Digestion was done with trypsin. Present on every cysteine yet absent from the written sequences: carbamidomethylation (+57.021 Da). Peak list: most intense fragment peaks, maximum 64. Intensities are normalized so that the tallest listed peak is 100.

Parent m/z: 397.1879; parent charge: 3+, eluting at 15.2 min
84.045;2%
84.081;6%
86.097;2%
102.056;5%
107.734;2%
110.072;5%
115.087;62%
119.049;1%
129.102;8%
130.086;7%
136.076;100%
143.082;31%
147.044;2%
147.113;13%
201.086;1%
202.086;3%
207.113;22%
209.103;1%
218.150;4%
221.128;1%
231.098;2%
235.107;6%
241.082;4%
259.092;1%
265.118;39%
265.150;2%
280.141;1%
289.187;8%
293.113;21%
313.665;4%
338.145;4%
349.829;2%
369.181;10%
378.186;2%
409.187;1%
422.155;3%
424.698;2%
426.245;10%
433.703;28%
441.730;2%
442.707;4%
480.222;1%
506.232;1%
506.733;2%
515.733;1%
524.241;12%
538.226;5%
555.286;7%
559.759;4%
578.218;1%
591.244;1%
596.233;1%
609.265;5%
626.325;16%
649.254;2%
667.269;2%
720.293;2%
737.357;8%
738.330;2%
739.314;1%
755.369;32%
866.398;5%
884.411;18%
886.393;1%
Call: AAYEEAEHAAK (confidence 99%)
Modifications: none | Formula: C51H76N14O19 | Calculated mass: 1188.5411 Da | Matched intensity: 92% | Backbone bonds with an ion: 10 of 10 | Neutral mass: 1188.542 Da | Order not shown by the fragments: none
Peaks accounted for:
immonium Y 136.076
a2 115.087
internal-YE-CO 265.118
y7 755.369
b2 143.082
y8-H2O^2 433.703
internal-AY-CO 207.113
internal-YE 293.113
y8 884.411
y6 626.325
y1 147.113
y9^2 524.241
y7-H2O^2 369.181
y4 426.245
y1-H2O 129.102
y3 289.187
y7-H2O 737.357
y1-NH3 130.086
y5 555.286
internal-AY 235.107
immonium K-NH3 84.081
immonium E 102.056
y8-H2O 866.398
immonium H 110.072
y8^2 442.707
y2 218.150
internal-EE-H2O 241.082
y10^2 559.759
y6^2 313.665
internal-AEH 338.145
internal-YEE 422.155
internal-EE-CO 231.098
y7^2 378.186
immonium E-H2O 84.045
y9^3 349.829
internal-HA 209.103
internal-EE 259.092
y9-NH3^2 515.733
internal-HAA 280.141
internal-EA 201.086